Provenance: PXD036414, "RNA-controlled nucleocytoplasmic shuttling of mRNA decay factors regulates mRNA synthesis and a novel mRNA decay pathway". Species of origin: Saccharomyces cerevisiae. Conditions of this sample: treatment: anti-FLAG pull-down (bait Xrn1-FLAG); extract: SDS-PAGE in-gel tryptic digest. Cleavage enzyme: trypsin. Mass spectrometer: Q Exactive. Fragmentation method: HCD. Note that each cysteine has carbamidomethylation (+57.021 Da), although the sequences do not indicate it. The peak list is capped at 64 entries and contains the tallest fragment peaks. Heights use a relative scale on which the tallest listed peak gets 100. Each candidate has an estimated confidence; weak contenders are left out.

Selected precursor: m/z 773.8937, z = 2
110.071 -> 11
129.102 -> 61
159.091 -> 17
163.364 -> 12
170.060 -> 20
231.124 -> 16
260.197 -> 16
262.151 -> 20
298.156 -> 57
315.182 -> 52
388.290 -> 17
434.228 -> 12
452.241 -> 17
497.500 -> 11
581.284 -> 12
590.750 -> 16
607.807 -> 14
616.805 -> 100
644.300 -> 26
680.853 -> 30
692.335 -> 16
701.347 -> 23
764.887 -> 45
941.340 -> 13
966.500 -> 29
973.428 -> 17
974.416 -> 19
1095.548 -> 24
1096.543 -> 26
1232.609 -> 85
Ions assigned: 110.071 -> immonium H, 129.102 -> y1-H2O+, 159.091 -> immonium W, 260.197 -> y2+, 298.156 -> b2-NH3+, 315.182 -> b2+, 388.290 -> y3+, 434.228 -> b3-H2O+, 452.241 -> b3+, 581.284 -> b4+, 607.807 -> y9-H2O++, 616.805 -> y9++, 644.300 -> b9++, 680.853 -> y10++, 692.335 -> b10-NH3++, 764.887 -> parent-H2O++, 966.500 -> y7+, 1095.548 -> y8+, 1096.543 -> y8+ iso1, 1232.609 -> y9+
Top candidate: WKHEYYHDKLK - 0.99
Modified residues: none | Elemental formula: C74H103N19O18 | Calculated monoisotopic mass: 1545.7728 Da | Explained intensity: 80% | Cleavages seen: 6 of 10 | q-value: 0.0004 | Protein match: 5'-3' exoribonuclease 1 (XRN1, P22147) | Location: 511-521 | Taxon: Saccharomyces cerevisiae | Precursor neutral mass: 1545.773 Da | Residues whose order the peaks leave open: Y5-D8, L10-K11